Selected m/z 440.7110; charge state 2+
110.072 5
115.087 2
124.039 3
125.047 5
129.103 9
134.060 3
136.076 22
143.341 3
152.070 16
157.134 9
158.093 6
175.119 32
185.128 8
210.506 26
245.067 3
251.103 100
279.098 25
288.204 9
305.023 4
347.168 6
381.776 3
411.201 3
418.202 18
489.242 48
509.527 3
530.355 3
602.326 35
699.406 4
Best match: DYLAAGDR (confidence 0.99)
Share of listed intensity explained: 75% | Bond coverage: 5 of 7 | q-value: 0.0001 | Organism: Bacillus subtilis | Neutral mass: 879.407 Da
Fragment assignments: 175.119 (y1), 347.168 (y3), 418.202 (y4), 489.242 (y5), 602.326 (y6), 279.098 (b2), 158.093 (y1-NH3), 251.103 (a2), 157.134 (int LA-CO), 185.128 (int LA), 136.076 (Imm-Y)

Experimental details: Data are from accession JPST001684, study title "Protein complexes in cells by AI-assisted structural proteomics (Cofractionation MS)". Source species: Bacillus subtilis subsp. subtilis str. 168. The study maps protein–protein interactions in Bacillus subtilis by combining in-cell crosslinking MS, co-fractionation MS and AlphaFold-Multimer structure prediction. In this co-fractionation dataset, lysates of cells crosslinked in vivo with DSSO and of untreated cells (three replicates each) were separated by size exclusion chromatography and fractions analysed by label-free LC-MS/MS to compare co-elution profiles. Conditions of this sample: strain: 168. Protein cleavage by trypsin. Acquired on Q Exactive.